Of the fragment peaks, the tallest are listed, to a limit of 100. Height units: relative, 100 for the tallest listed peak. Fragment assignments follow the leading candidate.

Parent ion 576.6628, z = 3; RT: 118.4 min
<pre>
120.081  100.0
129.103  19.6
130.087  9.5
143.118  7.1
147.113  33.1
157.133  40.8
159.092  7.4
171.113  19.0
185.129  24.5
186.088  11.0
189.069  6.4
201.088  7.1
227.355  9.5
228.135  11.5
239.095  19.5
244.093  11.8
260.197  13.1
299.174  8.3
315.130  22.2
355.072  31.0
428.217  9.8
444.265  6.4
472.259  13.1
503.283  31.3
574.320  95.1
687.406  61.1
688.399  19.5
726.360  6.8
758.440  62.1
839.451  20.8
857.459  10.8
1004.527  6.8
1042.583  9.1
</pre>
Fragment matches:
147.11 y1 +K
260.20 y2 +L
503.28 y4 +NE
574.32 y5 +A
687.41 y6 +L
758.44 y7 +A
1042.58 y11
171.11 b2 +IG
472.26 b5 +LGM
857.46 b10
129.10 y1-H2O
130.09 y1-NH3
839.45 b10-H2O
143.12 a2
444.27 a5
157.13 internal-LA-CO
185.13 internal-LA
186.09 internal-AN
189.07 internal-GM
228.14 internal-GLG
244.09 internal-NE
299.17 internal-LAN
315.13 internal-ANE
428.22 internal-LANE
Candidates, best first:
* IGLGMLTGGGLALANELK | 0.99
Modifications: none
Chemical formula: C76H134N20O23S
Theoretical neutral mass: 1726.9651 Da
Mass error: +0.8 ppm
Bond coverage: 10 of 17
From protein: Orotidine 5'-phosphate decarboxylase (pyrF, A1AY33)
Residues: 37-54
Order not fixed by the main ion series: I1-G2, L3-M5, L6-T7, N15-E16

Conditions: Sample species: Paracoccus denitrificans PD1222. The proteins underwent trypsin digestion. Source instrument: Q Exactive.